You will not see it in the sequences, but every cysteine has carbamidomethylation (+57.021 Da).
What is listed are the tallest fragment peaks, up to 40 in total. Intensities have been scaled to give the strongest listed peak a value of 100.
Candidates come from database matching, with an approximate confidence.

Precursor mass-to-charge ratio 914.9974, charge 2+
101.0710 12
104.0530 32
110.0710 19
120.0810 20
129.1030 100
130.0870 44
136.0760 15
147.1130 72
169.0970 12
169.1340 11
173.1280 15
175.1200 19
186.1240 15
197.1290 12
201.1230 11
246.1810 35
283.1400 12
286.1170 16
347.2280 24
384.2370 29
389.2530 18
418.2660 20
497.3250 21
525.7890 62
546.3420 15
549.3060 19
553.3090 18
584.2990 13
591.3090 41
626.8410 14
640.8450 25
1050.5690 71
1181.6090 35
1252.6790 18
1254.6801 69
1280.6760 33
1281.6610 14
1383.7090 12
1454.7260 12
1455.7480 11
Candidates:
1. LNRLPAGGVGDMVMATVK (99%)
Elemental formula: C78H137N23O23S2; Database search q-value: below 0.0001; From protein: 60S ribosomal protein L23 (NCU02905, Q7SHJ9); Position in protein: 48-65; Organism: Neurospora crassa; Measured neutral mass: 1827.980 Da
Ions assigned: {"y1-H2O": 129.1030, "y1": 147.1130, "b11": 1050.5690, "b11^2+": 525.7890, "y1-NH3": 130.0870, "b12^2+": 591.3090, "b12": 1181.6090, "y2": 246.1810, "b13": 1280.6760, "imm(M)": 104.0530, "b3": 384.2370, "b13^2+": 640.8450, "y3": 347.2280, "b4": 497.3250, "y4": 418.2660, "y5": 549.3060, "a13": 1252.6790, "int(TV-CO)": 173.1280, "int(PA)": 169.0970, "int(PAGG)": 283.1400, "int(TV)": 201.1230}

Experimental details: organism=Neurospora crassa. Sample conditions: strain: FGSC 2489; genotype: wild type; medium: Vogel's salts, pre-grown on 2% sucrose; treatment: D-galacturonic acid + L-rhamnose; dose: 1 mM each; time: 2 minute. The sample was digested using trypsin. Instrument: Q Exactive.